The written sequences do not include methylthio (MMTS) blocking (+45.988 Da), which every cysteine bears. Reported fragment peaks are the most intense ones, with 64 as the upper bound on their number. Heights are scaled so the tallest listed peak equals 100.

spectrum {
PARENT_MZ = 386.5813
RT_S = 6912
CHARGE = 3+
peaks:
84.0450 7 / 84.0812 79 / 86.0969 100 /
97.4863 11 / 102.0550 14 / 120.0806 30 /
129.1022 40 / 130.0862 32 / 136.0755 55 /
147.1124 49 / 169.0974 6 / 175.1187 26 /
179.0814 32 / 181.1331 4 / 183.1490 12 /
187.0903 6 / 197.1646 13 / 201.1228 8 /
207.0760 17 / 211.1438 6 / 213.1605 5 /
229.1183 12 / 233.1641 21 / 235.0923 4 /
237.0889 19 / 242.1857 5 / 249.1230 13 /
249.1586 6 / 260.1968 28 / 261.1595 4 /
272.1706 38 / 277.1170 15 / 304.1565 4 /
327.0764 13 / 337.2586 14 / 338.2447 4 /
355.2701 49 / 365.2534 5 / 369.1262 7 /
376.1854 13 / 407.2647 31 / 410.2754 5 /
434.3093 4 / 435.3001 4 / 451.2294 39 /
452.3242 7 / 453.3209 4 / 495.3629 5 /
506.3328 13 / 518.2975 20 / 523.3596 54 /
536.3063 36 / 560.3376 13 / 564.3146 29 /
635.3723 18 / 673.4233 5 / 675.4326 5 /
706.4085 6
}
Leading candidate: KLLPAVEFIK (0.99)
PTMs: none
Calculated monoisotopic mass: 1156.7220 Da
Explained intensity: 68%
Bond coverage: 8 of 9
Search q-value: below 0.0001
Protein's organism: Saccharomyces cerevisiae
Precursor neutral mass: 1156.722 Da
Order taken from the database: K1-L2
What each peak is: y1 +K at 147.1124; y2 +I at 260.1968; y3 +F at 407.2647; y4 +E at 536.3063; y5 +V at 635.3723; y6 +A at 706.4085; b2 +KL at 242.1857; b3 +L at 355.2701; b4 +P at 452.3242; b5 +A at 523.3596; y1-H2O at 129.1022; y1-NH3 at 130.0862; y4-H2O at 518.2975; b3-H2O at 337.2586; b3-NH3 at 338.2447; b4-H2O at 434.3093; b4-NH3 at 435.3001; b5-NH3 at 506.3328; a5 at 495.3629; internal PA at 169.0974; internal LP-CO at 183.1490; internal VE-CO at 201.1228; internal LP at 211.1438; internal VE at 229.1183; internal FI-CO at 233.1641; internal EF-CO at 249.1230; internal FI at 261.1595; internal EF at 277.1170; internal VEF at 376.1854; E-H2O immonium at 84.0450; K-NH3 immonium at 84.0812; L/I immonium at 86.0969; E immonium at 102.0550; F immonium at 120.0806

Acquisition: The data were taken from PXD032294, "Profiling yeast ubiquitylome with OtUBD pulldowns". The sample is from Saccharomyces cerevisiae. Experimental condition: material: whole cell lysate, affinity pulldown eluate; medium: YPD; time: mid-exponential phase. Enzyme used for proteolysis: trypsin. MS/MS acquired on Q Exactive.